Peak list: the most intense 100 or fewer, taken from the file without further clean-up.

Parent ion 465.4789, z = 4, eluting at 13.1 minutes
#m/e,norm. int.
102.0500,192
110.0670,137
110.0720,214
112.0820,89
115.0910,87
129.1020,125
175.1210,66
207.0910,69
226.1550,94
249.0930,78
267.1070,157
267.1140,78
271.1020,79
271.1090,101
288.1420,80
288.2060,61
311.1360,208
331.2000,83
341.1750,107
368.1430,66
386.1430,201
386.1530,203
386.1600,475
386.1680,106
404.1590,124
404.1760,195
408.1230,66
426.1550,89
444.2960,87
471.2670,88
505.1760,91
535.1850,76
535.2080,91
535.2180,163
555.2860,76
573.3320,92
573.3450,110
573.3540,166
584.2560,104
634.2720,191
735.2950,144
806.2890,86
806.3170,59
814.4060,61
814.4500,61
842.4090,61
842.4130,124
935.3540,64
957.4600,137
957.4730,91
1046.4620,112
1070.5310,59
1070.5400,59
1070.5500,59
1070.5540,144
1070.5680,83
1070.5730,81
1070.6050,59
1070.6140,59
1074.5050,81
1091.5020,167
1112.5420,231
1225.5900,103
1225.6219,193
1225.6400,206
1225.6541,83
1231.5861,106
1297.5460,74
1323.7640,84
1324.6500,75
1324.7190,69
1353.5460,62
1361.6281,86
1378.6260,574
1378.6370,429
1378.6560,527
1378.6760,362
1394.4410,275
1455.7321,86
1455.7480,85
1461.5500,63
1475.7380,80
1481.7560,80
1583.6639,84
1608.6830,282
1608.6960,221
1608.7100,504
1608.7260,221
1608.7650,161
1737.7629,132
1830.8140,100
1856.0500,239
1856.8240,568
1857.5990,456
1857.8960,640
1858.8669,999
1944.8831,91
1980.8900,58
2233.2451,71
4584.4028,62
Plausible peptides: {"HEHMVITDRIENIDH": "90%"}
Mods: none
Elemental formula: C78H123N25O26S
Monoisotopic mass: 1857.8792 Da
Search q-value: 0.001
Protein: Integral membrane protein 2B (ITM2B, Q9Y287)
Protein positions: 200-214
Taxon: Homo sapiens
Measured neutral mass: 1857.886 Da
Labelled peaks:
immonium H	110.07
b2-H2O	249.09
b2	267.11
y2	271.10
b3-H2O	386.16
b3	404.18
b4	535.21
b5	634.27
y9	1112.54
y10	1225.62
y11	1324.72
b11	1361.63
y12	1455.73
b12	1475.74

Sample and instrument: The sample is from Homo sapiens. HLA-DQ affinity purification with SPVL3 antibody from cell pellets, acid elution, offline C18 RP-HPLC fractionation at pH 2 (2-min fractions), with iRT peptides added; nanoLC C18 gradient, TripleTOF 5600, positive mode IDA with CID. Conditions of this sample: run type: fraction series; strain: IHW09093; material: HLA-homozygous B lymphoblastoid cells; medium: RPMI with 15% fetal bovine serum and sodium pyruvate; extract: HLA-DQ-bound peptides (SPVL3 antibody affinity eluate); fraction: RP-HPLC fraction 19. Enzyme field: none; sample not digested. Instrument used: TripleTOF 5600.